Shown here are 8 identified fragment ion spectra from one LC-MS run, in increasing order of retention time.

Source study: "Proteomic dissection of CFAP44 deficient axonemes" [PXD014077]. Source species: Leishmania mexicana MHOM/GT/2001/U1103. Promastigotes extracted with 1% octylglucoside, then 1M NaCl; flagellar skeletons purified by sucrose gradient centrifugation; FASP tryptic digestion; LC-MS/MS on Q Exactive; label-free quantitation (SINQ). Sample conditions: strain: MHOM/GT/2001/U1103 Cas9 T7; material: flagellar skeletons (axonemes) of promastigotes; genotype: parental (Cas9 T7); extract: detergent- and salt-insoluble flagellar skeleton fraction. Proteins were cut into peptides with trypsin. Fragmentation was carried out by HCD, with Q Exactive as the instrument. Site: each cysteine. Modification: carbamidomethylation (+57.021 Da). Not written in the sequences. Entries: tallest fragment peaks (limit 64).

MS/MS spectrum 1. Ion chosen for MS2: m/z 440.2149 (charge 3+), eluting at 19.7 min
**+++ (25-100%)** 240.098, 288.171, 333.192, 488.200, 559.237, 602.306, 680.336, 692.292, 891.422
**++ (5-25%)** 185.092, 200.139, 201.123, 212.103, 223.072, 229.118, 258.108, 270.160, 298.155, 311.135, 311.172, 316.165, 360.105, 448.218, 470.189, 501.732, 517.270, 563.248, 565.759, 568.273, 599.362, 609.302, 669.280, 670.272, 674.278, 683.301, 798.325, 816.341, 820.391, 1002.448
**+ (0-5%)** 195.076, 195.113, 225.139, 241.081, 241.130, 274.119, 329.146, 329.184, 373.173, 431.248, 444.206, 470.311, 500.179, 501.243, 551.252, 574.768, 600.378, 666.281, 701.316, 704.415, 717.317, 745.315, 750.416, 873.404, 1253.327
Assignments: 311.135 -> int(EQA-H2O), 311.172 -> int(AKE-H2O), 316.165 -> y2-NH3+, 329.146 -> int(EQA), 329.184 -> int(AKE), 333.192 -> y2+, 360.105 -> int(EDD), 373.173 -> int(KED), 448.218 -> y3+, 488.200 -> int(KEDD), 501.243 -> y8-H2O++, 501.732 -> y8-NH3++, 563.248 -> y4+, 565.759 -> y9-H2O++, 574.768 -> y9++, 674.278 -> y5-H2O+, 692.292 -> y5+, 820.391 -> y6+, 873.404 -> y7-H2O+, 891.422 -> y7+, 1002.448 -> y8-NH3+
Putative peptide: AVEQAKEDDWK 99%

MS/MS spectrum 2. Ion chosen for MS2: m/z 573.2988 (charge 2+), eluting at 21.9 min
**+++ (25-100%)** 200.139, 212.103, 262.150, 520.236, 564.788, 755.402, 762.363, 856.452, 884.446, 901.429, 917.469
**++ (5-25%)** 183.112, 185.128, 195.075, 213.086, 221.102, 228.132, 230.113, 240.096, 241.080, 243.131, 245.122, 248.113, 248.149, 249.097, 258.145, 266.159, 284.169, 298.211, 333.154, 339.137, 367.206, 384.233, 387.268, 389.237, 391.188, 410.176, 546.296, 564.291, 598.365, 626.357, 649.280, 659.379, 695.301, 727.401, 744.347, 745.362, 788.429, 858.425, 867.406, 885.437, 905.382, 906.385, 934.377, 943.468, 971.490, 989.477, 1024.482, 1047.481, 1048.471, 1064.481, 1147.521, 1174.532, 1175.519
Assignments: 200.139 -> a2+, 228.132 -> b2+, 243.131 -> int(LE), 245.122 -> y2-NH3+, 262.150 -> y2+, 367.206 -> b3-NH3+, 384.233 -> b3+, 391.188 -> y3+, 520.236 -> y4+, 564.291 -> prec-H2O++, 564.788 -> prec-NH3++, 598.365 -> a5+, 626.357 -> b5+, 649.280 -> y5+, 744.347 -> y6-H2O+, 755.402 -> b6+, 762.363 -> y6+, 856.452 -> a7+, 867.406 -> b7-NH3+, 884.446 -> b7+, 901.429 -> y7-NH3+, 971.490 -> b8+
Putative peptide: NLRLEEESR 99%
Probably co-isolated: TQEEINSAVR/2 at m/z 573.79, with 230.113 -> b2+, 546.296 -> y5+, 659.379 -> y6+, 788.429 -> y7+, 917.469 -> y8+

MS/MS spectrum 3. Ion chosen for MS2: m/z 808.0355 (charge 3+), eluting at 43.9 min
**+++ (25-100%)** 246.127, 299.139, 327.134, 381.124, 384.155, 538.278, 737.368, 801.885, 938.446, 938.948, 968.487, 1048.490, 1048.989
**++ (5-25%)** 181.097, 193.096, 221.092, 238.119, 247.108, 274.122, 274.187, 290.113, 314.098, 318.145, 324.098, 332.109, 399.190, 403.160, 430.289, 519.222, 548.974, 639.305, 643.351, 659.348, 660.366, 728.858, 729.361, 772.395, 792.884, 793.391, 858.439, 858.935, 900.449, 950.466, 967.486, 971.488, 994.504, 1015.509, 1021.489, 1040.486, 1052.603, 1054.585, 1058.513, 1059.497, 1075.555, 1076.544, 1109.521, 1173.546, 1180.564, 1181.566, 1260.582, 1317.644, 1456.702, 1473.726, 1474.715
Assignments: 193.096 -> int(YG-CO), 221.092 -> int(YG), 246.127 -> int(CI-CO), 274.122 -> int(CI), 274.187 -> y2+, 299.139 -> a2+, 324.098 -> int(YC), 327.134 -> b2+, 381.124 -> int(GYC), 384.155 -> b3+, 399.190 -> int(PVSD), 430.289 -> y3+, 538.278 -> y9++, 639.305 -> y11++, 643.351 -> y5-NH3+, 728.858 -> y13-NH3++, 729.361 -> y13-NH3++ isotope, 737.368 -> y13++, 772.395 -> y6-NH3+, 792.884 -> y14-H2O++, 793.391 -> y14-H2O++ isotope, 801.885 -> y14++, 858.439 -> y15++, 858.935 -> y15++ isotope, 900.449 -> y7-NH3+, 938.446 -> y16++, 938.948 -> y16++ isotope, 971.488 -> y8-NH3+, 1048.490 -> y18++, 1048.989 -> y18++ isotope, 1058.513 -> y9-NH3+, 1075.555 -> y9+, 1173.546 -> y10-NH3+, 1260.582 -> y11-NH3+, 1456.702 -> y13-NH3+, 1473.726 -> y13+
Putative peptide: YYGYCIEPVSDSAQETERVR 99%

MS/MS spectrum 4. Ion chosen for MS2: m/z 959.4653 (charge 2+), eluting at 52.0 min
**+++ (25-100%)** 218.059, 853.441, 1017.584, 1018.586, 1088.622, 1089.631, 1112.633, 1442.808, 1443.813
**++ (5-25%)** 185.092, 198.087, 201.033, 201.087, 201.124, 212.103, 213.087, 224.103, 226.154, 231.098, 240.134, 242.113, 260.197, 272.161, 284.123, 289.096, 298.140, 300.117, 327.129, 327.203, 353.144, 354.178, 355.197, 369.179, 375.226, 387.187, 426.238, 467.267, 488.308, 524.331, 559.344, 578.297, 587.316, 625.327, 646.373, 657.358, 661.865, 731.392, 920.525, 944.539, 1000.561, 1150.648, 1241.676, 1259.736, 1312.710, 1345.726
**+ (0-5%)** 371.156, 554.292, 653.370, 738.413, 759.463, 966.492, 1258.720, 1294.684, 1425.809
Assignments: 218.059 -> b2+, 240.134 -> int(PAA), 260.197 -> y2+, 272.161 -> int(LSA), 289.096 -> b3+, 298.140 -> int(AEP), 354.178 -> int(PAAN), 369.179 -> int(AEPA), 375.226 -> y3+, 387.187 -> int(SALD), 488.308 -> y4+, 554.292 -> int(PAANLS), 559.344 -> y5+, 646.373 -> y6+, 759.463 -> y7+, 944.539 -> y9+, 1112.633 -> y11+, 1241.676 -> y12+, 1294.684 -> y13-H2O+, 1312.710 -> y13+
Putative peptide: GCASTEAEPAANLSALDIK 99%

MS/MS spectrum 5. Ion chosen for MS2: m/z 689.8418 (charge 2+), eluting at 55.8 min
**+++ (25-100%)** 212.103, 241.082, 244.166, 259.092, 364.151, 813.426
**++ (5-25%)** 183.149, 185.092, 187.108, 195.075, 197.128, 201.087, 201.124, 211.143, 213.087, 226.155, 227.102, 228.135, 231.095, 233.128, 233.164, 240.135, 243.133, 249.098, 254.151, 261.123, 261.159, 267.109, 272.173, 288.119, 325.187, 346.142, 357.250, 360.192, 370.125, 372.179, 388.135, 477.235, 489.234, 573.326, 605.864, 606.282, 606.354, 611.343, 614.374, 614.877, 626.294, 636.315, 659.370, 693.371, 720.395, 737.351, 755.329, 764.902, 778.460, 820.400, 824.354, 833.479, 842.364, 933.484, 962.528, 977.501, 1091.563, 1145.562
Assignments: 226.155 -> y2-H2O+, 244.166 -> y2+, 288.119 -> b3+, 346.142 -> int(FTD-H2O), 357.250 -> y3+, 364.151 -> int(FTD), 370.125 -> int(EEE-H2O), 372.179 -> int(EEL), 388.135 -> int(EEE), 477.235 -> int(LFTD), 573.326 -> y5+, 720.395 -> y6+, 833.479 -> y7+, 962.528 -> y8+, 1091.563 -> y9+
Putative peptide: SAEEELFTDIPK 99%

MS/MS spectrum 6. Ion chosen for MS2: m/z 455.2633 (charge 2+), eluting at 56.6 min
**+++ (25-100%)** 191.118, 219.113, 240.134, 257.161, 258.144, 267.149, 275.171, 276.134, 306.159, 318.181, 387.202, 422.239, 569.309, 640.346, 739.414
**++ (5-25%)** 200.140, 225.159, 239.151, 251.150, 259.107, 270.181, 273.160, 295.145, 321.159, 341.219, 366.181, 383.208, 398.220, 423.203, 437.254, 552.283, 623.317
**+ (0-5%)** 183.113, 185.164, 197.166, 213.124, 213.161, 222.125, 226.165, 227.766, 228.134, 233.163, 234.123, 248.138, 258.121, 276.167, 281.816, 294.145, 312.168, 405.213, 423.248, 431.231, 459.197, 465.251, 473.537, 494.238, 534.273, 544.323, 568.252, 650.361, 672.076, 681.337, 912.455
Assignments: 257.161 -> y2-H2O+, 258.144 -> y2-NH3+, 270.181 -> b3+, 275.171 -> y2+, 318.181 -> int(VAF), 341.219 -> b4+, 366.181 -> int(AFF), 405.213 -> y3-NH3+, 422.239 -> y3+, 423.203 -> int(FFQ), 465.251 -> int(VAFF), 494.238 -> int(AFFQ), 552.283 -> y4-NH3+, 569.309 -> y4+, 623.317 -> y5-NH3+, 640.346 -> y5+, 739.414 -> y6+
Putative peptide: GLVAFFQK 99%

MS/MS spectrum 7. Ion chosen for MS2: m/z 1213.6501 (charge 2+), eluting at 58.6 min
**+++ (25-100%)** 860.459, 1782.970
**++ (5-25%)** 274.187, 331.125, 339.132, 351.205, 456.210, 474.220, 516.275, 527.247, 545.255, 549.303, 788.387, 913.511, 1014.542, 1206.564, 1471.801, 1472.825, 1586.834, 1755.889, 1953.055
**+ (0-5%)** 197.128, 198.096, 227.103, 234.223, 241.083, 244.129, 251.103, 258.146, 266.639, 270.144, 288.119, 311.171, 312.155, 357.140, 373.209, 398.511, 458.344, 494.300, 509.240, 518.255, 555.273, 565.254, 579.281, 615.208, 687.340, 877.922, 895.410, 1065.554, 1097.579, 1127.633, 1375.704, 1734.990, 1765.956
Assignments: 197.128 -> int(VP), 244.129 -> int(KD), 258.146 -> int(SVA), 274.187 -> y2+, 288.119 -> b3+, 312.155 -> int(PVD), 357.140 -> b4-H2O+, 456.210 -> b5-H2O+, 474.220 -> b5+, 518.255 -> y4+, 527.247 -> b6-H2O+, 545.255 -> b6+, 913.511 -> y8+, 1014.542 -> y9+, 1127.633 -> y10+, 1471.801 -> y14+, 1586.834 -> y15+, 1765.956 -> y17-NH3+, 1782.970 -> y17+, 1953.055 -> y19+
Putative peptide: ADTSVAVPVDSGLSLTGPLKDEVR 90%

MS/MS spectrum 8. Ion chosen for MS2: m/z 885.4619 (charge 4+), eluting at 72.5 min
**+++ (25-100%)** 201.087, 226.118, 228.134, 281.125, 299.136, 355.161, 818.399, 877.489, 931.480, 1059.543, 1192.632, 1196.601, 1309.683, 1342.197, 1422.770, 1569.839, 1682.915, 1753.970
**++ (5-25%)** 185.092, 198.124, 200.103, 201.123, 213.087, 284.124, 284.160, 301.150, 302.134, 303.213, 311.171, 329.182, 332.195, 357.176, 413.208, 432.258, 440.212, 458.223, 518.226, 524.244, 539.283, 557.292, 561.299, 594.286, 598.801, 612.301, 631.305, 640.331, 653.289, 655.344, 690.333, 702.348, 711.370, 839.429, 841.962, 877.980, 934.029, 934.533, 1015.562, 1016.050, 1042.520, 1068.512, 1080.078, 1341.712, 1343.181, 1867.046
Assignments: 185.092 -> int(PS), 198.124 -> int(QP-CO), 200.103 -> int(AQ), 201.087 -> int(AE), 201.123 -> int(TV), 226.118 -> int(QP), 228.134 -> b3+, 281.125 -> int(PSN-H2O), 284.124 -> int(AET-H2O), 299.136 -> int(PSN), 301.150 -> int(TAQ), 302.134 -> int(AET), 303.213 -> y2+, 311.171 -> y7+++, 329.182 -> a4+, 332.195 -> int(ALF), 355.161 -> int(PQE), 357.176 -> b4+, 432.258 -> y3+, 440.212 -> b5-H2O+, 458.223 -> b5+, 518.226 -> int(PQEY), 524.244 -> int(PSNPQ), 539.283 -> b6-H2O+, 557.292 -> b6+, 561.299 -> y4+, 598.801 -> y9++, 631.305 -> int(PQEYL), 640.331 -> b7-H2O+, 653.289 -> int(PSNPQE), 655.344 -> y10++, 690.333 -> y5+, 702.348 -> int(PQEYLA), 711.370 -> b8-H2O+, 818.399 -> y6+, 839.429 -> b9-H2O+, 841.962 -> y13++, 877.489 -> y14++, 931.480 -> y7+, 934.029 -> y15++, 934.533 -> y15++ isotope, 1015.562 -> y16++, 1042.520 -> y8-NH3+, 1059.543 -> y8+, 1080.078 -> y17++, 1192.632 -> y19++, 1196.601 -> y9+, 1309.683 -> y10+, 1341.712 -> y22++, 1422.770 -> y11+, 1569.839 -> y12+, 1682.915 -> y13+, 1753.970 -> y14+, 1867.046 -> y15+
Putative peptide: GVAETVTAQPSNPQEYLALFLLHQLQEEERK 99%